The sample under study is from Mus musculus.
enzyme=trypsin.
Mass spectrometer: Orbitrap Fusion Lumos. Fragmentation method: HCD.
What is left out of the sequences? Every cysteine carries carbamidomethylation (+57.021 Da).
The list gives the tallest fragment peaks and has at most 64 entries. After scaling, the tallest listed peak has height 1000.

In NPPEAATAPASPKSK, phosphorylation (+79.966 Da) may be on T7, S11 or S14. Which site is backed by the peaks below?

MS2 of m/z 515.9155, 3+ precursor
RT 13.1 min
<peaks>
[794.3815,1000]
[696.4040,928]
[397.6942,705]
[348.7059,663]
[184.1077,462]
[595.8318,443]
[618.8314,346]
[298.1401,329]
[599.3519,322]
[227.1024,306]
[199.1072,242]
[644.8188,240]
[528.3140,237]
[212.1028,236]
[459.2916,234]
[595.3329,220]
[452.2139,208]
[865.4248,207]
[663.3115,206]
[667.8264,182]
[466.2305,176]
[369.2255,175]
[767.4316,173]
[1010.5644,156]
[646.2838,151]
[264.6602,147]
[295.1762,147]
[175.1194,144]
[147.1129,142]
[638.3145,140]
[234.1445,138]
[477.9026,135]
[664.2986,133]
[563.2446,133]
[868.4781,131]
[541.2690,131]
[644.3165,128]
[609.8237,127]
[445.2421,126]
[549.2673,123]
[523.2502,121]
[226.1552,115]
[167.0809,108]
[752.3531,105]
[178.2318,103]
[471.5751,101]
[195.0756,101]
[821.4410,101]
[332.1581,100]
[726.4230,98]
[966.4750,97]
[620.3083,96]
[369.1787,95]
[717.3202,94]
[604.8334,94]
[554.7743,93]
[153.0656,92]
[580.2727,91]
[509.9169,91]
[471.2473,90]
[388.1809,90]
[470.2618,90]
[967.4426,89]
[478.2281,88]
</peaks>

The modification is located at S11, i.e. NPPEAATAPAS(ph)PKSK. Putting the modification on S11 matches y2 at 234.1445 and y4 at 459.2916; putting it on S14 does not. y7++ at 397.6942, y7 at 794.3815 and y8 at 865.4248: consistent with S11, not with T7.

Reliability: very high
Ions assigned: 794.3815 -> y7, 696.4040 -> y7-H3PO4, 397.6942 -> y7++, 348.7059 -> y7-H3PO4++, 184.1077 -> a2, 618.8314 -> y13-H3PO4++, 298.1401 -> PEA internal, 599.3519 -> y6-H3PO4, 227.1024 -> PE internal, 199.1072 -> PE-CO internal, 528.3140 -> y5-H3PO4, 212.1028 -> b2, 459.2916 -> y4, 865.4248 -> y8, 663.3115 -> b7-H2O, 667.8264 -> y13++, 466.2305 -> PPEAA internal, 1010.5644 -> y11-H3PO4, 264.6602 -> y5-H3PO4++, 147.1129 -> y1, 234.1445 -> y2, 477.9026 -> y14+++, 664.2986 -> b7-NH3, 563.2446 -> b6-NH3, 226.1552 -> PK internal, 752.3531 -> b8, 195.0756 -> b2-NH3, 966.4750 -> y9, 369.1787 -> PEAA internal, 554.7743 -> y11++, 580.2727 -> b6, 509.9169 -> parent-H2O+++, 470.2618 -> y10-H3PO4++